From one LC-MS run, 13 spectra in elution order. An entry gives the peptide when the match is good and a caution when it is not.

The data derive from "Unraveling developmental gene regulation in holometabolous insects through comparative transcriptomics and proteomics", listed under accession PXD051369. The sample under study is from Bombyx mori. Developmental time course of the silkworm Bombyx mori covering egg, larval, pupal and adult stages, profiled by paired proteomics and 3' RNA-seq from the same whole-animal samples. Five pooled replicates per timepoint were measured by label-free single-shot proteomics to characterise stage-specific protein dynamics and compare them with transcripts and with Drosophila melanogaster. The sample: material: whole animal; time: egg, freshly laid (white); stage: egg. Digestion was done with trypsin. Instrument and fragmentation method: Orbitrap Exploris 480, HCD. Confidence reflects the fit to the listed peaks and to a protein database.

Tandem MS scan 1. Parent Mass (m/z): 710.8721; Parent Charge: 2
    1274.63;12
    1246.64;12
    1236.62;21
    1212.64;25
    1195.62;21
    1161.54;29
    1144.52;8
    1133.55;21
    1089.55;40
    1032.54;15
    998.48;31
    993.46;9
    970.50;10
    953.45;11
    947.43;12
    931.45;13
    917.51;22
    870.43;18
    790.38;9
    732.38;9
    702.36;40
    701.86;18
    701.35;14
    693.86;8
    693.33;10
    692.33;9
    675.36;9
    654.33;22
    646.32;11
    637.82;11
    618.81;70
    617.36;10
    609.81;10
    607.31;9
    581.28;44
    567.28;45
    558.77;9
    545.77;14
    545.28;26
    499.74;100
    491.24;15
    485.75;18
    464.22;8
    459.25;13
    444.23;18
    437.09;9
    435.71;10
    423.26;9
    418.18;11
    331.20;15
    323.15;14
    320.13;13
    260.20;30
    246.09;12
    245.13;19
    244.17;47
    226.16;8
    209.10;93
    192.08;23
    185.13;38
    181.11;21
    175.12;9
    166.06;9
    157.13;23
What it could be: {"LAFGDGKDK[+57.0215]TSPK": 0.70}
Precursor neutral mass: 1419.730 Da
Ion assignments: a2 at 157.13, b2 at 185.13, y2-H2O at 226.16, y2 at 244.17, internal-FGD at 320.13, y3 at 331.20, y8++ at 459.25, y10++ at 545.28, y11-H2O++ at 609.81, y5 at 617.36, y11++ at 618.81, b12++ at 637.82, y12++ at 654.33, precursor-H2O++ at 701.86, precursor-NH3++ at 702.36, y6 at 732.38, y8 at 917.51, y9 at 1032.54, y10 at 1089.55, y11 at 1236.62, a12 at 1246.64, b12 at 1274.63

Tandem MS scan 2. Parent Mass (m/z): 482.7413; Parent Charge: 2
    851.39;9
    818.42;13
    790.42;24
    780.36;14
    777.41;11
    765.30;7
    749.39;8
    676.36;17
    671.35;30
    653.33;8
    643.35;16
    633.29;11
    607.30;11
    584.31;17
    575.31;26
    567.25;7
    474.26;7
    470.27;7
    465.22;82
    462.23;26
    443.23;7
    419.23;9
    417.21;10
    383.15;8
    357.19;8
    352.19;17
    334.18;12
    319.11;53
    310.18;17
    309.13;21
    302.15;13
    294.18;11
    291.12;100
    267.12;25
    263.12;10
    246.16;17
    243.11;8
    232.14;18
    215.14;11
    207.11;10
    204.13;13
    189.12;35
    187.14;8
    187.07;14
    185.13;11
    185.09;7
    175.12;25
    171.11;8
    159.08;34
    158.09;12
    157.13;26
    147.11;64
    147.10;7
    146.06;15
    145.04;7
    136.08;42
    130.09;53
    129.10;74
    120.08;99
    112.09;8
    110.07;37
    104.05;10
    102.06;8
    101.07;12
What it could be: {"DATTLSEAR as its M+1 isotope": 0.90}
Bond coverage: 6 of 8
Precursor neutral mass: 963.468 Da (M+1 peak)
Ion assignments: Imm-E at 102.06, Imm-R-NH3 at 112.09, y1-NH3 at 158.09, a2 at 159.08, y1 at 175.12, b2 at 187.07, y2 at 246.16, y3-H2O at 357.19, y4 at 462.23, y5 at 575.31, y6 at 676.36, y7 at 777.41

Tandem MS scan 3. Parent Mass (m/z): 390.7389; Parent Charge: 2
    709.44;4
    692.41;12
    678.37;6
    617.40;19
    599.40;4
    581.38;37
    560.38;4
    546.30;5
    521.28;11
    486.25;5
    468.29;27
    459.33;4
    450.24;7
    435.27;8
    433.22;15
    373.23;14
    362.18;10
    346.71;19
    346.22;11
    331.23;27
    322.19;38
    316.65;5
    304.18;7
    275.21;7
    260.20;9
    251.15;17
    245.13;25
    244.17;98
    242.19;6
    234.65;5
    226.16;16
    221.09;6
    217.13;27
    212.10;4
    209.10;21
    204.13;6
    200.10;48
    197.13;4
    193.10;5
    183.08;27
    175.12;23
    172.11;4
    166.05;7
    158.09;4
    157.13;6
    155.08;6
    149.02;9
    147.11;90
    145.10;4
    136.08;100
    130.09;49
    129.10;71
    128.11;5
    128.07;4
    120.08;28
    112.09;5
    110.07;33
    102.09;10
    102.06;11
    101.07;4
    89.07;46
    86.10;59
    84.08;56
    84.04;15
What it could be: {"AQIHALK": 0.99}
Bond coverage: 6 of 6
Precursor neutral mass: 779.463 Da
Ion assignments: Imm-Q-NH3 at 84.04, Imm-K-NH3 at 84.08, Imm-L/I at 86.10, Imm-Q at 101.07, Imm-H at 110.07, y1-H2O at 129.10, y1-NH3 at 130.09, y1 at 147.11, a2 at 172.11, b2-NH3 at 183.08, b2 at 200.10, y4++ at 234.65, y2-H2O at 242.19, y2 at 260.20, internal-IHA at 322.19, y3 at 331.23, y6-NH3++ at 346.71, b4-NH3 at 433.22, internal-IHAL at 435.27, y4 at 468.29, b5 at 521.28, y5 at 581.38, y6-NH3 at 692.41, y6 at 709.44

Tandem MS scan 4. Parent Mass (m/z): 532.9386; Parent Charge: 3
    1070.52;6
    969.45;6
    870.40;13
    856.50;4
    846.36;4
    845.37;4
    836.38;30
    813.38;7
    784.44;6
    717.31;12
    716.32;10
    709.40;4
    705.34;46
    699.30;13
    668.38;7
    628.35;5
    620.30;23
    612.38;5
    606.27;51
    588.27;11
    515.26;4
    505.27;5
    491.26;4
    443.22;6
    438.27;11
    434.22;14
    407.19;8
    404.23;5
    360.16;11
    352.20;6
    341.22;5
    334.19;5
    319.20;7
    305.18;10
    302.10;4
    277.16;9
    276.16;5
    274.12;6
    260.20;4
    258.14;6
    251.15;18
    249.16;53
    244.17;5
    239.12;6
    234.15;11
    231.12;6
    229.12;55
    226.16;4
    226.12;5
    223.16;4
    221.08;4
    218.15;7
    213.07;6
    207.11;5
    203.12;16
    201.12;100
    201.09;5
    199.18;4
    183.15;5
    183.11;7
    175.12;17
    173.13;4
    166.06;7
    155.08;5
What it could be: {"YIIHTVGPQD[-18.0106]GSAEK": 0.65}
Precursor neutral mass: 1595.794 Da
Ion assignments: a2 at 249.16, y2-H2O at 258.14, y2 at 276.16, b2 at 277.16, internal-IHT-H2O at 334.19, internal-IHT at 352.20, y8++ at 407.19, y4 at 434.22, b9++ at 505.27, y6 at 588.27, b5 at 628.35, y7-NH3 at 699.30, b6-H2O at 709.40, y7 at 716.32, b7 at 784.44, y8 at 813.38, y9 at 870.40, y10 at 969.45, y11 at 1070.52

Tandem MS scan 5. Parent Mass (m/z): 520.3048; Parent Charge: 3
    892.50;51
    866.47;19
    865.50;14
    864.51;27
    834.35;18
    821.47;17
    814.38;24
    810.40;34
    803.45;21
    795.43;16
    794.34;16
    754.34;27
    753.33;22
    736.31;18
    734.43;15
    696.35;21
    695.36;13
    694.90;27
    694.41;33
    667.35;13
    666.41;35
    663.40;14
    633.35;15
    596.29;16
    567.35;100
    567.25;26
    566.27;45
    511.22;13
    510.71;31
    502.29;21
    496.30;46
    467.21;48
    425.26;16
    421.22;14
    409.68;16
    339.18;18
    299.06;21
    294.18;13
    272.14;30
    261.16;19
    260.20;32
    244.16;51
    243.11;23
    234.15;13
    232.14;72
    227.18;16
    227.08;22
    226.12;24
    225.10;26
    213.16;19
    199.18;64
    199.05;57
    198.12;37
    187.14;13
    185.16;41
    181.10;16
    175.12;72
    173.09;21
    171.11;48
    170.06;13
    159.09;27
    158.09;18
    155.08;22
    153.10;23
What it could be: {"VAPRPAAASAVAALHR as its M+1 isotope": 0.99}
Bond coverage: 10 of 15
Precursor neutral mass: 1557.893 Da (M+1 peak)
Ion assignments: b2-H2O at 153.10, y1-NH3 at 158.09, b2 at 171.11, y1 at 175.12, b5++ at 261.16, y3 at 425.26, y4 at 496.30, y5 at 567.35, b7 at 663.40, y6 at 666.41, y14++ at 694.41, b8 at 734.43, b9-H2O at 803.45, b9 at 821.47, a10 at 864.51, b10 at 892.50

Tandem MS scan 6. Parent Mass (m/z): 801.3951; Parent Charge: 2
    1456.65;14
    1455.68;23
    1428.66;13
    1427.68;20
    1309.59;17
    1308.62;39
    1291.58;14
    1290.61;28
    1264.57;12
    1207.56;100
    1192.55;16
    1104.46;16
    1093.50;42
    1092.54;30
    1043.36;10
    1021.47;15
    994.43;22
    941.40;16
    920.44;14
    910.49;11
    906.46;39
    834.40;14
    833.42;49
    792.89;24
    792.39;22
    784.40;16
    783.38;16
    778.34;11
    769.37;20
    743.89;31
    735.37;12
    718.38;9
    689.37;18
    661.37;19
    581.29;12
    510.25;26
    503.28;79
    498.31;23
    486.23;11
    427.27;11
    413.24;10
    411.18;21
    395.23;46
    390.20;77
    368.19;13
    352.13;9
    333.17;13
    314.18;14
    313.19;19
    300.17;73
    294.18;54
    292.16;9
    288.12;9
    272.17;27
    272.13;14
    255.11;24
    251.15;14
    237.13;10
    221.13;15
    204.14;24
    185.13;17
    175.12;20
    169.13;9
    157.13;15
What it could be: {"DRIIYGDSTADTFK": 0.99}
Bond coverage: 12 of 13
Precursor neutral mass: 1600.776 Da
Ion assignments: b2-NH3 at 255.11, b2 at 272.13, internal-TAD at 288.12, y2 at 294.18, b3-NH3 at 368.19, y3 at 395.23, b4 at 498.31, y4 at 510.25, y5 at 581.29, b5 at 661.37, b6 at 718.38, y13-NH3++ at 735.37, y13++ at 743.89, y7 at 769.37, precursor-H2O++ at 792.39, precursor-NH3++ at 792.89, b7 at 833.42, b8 at 920.44, b9 at 1021.47, b10 at 1092.54, y10 at 1104.46, b11 at 1207.56, b12-H2O at 1290.61, b12-NH3 at 1291.58, b12 at 1308.62, a13 at 1427.68, b13 at 1455.68

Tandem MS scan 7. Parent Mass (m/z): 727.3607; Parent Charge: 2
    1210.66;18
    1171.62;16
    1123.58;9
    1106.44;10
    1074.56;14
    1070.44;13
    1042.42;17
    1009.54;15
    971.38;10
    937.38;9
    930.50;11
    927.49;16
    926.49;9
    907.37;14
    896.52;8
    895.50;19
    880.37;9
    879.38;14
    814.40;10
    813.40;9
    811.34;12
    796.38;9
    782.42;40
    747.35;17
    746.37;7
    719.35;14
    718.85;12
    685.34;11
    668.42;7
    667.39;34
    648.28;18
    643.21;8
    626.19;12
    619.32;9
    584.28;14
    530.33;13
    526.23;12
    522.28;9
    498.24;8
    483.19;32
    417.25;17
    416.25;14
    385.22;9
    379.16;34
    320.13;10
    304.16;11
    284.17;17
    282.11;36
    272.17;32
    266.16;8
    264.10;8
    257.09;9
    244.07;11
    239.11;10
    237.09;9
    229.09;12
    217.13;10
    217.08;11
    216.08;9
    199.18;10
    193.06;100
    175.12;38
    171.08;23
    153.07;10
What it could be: {"TN[+0.9840]NNNIDHLLER": 0.80, "TNNNNIDHLLER as its M+1 isotope": 0.05}
Precursor neutral mass: 1452.707 Da
Ion assignments, assuming the first: y1 at 175.12, b2 at 217.08, y2 at 304.16, y3 at 417.25, y4 at 530.33, y10++ at 619.32, y5 at 667.39, precursor-NH3++ at 718.85, precursor-NH3++ iso1 at 719.35, y6 at 782.42, y7 at 895.50, y8 at 1009.54, y9 at 1123.58

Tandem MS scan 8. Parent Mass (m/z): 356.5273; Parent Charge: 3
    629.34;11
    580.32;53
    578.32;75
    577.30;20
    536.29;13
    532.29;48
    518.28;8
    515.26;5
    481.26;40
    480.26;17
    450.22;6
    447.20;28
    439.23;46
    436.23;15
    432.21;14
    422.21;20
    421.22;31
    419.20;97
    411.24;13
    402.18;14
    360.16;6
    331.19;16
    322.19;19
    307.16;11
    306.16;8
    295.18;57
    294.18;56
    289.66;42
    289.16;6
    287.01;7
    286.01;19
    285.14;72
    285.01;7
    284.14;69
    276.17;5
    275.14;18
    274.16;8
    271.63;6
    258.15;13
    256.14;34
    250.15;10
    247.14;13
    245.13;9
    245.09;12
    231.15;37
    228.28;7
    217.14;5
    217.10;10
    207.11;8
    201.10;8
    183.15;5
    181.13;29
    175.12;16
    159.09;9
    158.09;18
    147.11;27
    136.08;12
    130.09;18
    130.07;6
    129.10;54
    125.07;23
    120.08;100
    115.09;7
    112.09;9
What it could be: {"KYFPLN[-17.0265]FR": 0.75}
Precursor neutral mass: 1066.560 Da
Ion assignments: Imm-R-NH3 at 112.09, Imm-F at 120.08, Imm-Y at 136.08, y1-NH3 at 158.09, y1 at 175.12, b2-H2O at 274.16, b2-NH3 at 275.14, y2 at 322.19, y3-NH3 at 402.18, a3 at 411.24, y3 at 419.20, b3-H2O at 421.22, b3-NH3 at 422.21, b3 at 439.23, b4-H2O at 518.28, y4 at 532.29, b4 at 536.29, y5 at 629.34

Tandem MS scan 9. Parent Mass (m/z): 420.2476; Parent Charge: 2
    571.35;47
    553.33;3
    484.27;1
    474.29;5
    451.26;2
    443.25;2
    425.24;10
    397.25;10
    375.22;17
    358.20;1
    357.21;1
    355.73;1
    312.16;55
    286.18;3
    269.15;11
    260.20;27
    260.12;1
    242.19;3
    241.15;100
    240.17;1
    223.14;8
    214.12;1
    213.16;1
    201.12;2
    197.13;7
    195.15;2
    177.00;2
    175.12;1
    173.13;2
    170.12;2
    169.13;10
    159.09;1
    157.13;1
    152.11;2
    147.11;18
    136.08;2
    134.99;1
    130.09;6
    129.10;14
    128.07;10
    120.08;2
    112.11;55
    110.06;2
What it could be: {"[+26.0157]-ELPVDLK": 0.80}
Precursor neutral mass: 838.481 Da
Ion assignments: a1 at 128.07, y1-H2O at 129.10, y1-NH3 at 130.09, y1 at 147.11, internal-PV-CO at 169.13, internal-PV at 197.13, a2 at 241.15, y2-H2O at 242.19, y2 at 260.20, b2 at 269.15, y5++ at 286.18, internal-PVD at 312.16, y3-H2O at 357.21, y3-NH3 at 358.20, y3 at 375.22, internal-LPVD at 425.24, y4 at 474.29, y5-H2O at 553.33, y5 at 571.35

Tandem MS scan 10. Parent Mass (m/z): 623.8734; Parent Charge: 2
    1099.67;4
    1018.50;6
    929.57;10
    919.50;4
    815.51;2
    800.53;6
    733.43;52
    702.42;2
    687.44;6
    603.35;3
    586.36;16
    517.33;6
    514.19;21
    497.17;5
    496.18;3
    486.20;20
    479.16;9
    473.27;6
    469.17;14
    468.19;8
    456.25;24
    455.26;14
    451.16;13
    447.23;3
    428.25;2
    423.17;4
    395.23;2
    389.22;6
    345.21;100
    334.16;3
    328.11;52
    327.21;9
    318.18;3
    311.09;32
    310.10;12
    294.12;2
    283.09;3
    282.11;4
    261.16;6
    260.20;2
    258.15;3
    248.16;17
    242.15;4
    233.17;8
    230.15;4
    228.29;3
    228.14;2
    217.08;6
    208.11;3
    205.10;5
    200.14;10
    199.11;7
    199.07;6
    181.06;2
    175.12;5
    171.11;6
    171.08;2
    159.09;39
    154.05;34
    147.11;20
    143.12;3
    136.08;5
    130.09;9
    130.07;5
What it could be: {"FGIEIK[+42.0106]SGLIK": 0.40}
Precursor neutral mass: 1245.732 Da
Ion assignments: y1-NH3 at 130.09, Imm-K(ac) at 143.12, y1 at 147.11, b2 at 205.10, y2 at 260.20, b3 at 318.18, b4 at 447.23, y5 at 517.33, y6 at 687.44, y7 at 800.53, y8 at 929.57, y10 at 1099.67

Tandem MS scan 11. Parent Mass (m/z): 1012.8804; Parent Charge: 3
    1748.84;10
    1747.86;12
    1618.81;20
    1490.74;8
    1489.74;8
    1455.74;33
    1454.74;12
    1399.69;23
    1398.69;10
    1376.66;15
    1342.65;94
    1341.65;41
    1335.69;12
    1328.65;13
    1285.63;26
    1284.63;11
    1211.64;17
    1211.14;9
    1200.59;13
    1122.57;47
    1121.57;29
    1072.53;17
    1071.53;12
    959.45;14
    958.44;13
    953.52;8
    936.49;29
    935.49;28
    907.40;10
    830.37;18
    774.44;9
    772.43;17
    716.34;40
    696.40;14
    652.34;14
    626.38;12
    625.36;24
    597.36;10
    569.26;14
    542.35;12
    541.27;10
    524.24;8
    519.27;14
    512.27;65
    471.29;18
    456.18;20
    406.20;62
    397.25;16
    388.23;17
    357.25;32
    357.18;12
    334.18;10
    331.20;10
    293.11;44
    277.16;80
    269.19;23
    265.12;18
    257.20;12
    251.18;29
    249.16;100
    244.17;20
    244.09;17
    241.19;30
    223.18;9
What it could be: {"DDKKKPVALLMHGLLGSADDWLLMGPSK as its M+1 isotope": 0.60}
Precursor neutral mass: 3035.619 Da (M+1 peak)
Ion assignments: y3 at 331.20, y5 at 519.27, y23++ at 1211.14, y23++ iso1 at 1211.64, y13 at 1376.66, y14 at 1489.74, y14 iso1 at 1490.74

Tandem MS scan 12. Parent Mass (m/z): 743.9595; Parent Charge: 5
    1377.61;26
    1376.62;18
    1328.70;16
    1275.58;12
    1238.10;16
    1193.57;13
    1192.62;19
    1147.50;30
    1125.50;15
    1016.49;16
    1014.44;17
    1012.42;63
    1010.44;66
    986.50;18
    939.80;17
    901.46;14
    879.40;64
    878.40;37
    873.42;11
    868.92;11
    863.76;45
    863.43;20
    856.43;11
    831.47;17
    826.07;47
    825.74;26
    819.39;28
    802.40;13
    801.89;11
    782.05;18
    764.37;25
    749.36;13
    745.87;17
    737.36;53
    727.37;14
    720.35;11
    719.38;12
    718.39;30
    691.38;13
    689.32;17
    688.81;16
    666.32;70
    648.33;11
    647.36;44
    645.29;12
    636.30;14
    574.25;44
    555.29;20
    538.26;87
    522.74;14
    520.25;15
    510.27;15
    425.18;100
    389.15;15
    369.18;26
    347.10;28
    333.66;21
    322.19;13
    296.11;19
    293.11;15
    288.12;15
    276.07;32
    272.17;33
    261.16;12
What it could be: {"HSAEIQAC[+57.0215]DLLMEIDRLDLLTQHMDQSNYPR as its M+3 isotope": 0.99}
Bond coverage: 16 of 30
Precursor neutral mass: 3714.761 Da (M+3 peak)
Ion assignments: y2 at 272.17, internal-C[+57.0215]D at 276.07, b6++ at 333.66, internal-AC[+57.0215]D at 347.10, b7++ at 369.18, internal-C[+57.0215]DL at 389.15, b4 at 425.18, a5 at 510.27, b5-H2O at 520.25, b5 at 538.26, y9++ at 574.25, b6 at 666.32, y11++ at 688.81, y11++ iso1 at 689.32, b7 at 737.36, y6 at 764.37, y19+++ at 782.05, y13++ at 801.89, y13++ iso1 at 802.40, y20+++ at 825.74, y21+++ at 863.43, y7 at 879.40, y8 at 1010.44, b9 at 1012.42, y25+++ at 1016.49, b10 at 1125.50, y9 at 1147.50, y20++ at 1238.10, y10 at 1275.58, y11 at 1376.62

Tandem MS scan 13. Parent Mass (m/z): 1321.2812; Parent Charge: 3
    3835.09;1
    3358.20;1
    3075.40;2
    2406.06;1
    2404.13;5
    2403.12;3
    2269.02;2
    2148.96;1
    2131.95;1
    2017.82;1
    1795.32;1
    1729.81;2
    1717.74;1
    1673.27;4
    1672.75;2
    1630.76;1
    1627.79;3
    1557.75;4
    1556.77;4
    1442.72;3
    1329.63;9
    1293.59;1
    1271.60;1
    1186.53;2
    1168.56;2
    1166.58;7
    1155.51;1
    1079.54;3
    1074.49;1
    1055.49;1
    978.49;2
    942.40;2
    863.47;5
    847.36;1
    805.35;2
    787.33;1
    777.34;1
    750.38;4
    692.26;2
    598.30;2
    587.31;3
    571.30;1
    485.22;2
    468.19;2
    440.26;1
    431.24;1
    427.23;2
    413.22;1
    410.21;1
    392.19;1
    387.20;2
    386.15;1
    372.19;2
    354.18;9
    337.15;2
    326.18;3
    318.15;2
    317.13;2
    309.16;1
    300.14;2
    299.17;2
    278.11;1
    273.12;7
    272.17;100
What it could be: {"GQSVMLSDC[+57.0215]SLEIHPEFC[+57.0215]ELANLYSTDIYTVDPR as its M+2 isotope": 0.70, "GQSVMLSDC[+57.0215]SLEIHPEFC[+57.0215]ELAN[+0.9840]LYSTDIYTVDPR as its M+1 isotope": 0.15}
Precursor neutral mass: 3960.822 Da (M+2 peak)
Ion assignments, assuming the first: y2 at 272.17, b3 at 273.12, internal-LAN at 299.17, internal-SVM-H2O at 300.14, internal-SVM at 318.15, b4-H2O at 354.18, b4 at 372.19, y3 at 387.20, internal-SVML at 431.24, b5-H2O at 485.22, y5 at 587.31, b6-H2O at 598.30, y6 at 750.38, y7 at 863.47, y8 at 978.49, y9 at 1079.54, y10 at 1166.58, y11 at 1329.63, y12 at 1442.72, y13 at 1556.77, y14 at 1627.79, y28++ at 1672.75, y28++ iso1 at 1673.27, y20 at 2403.12, y20 iso1 at 2404.13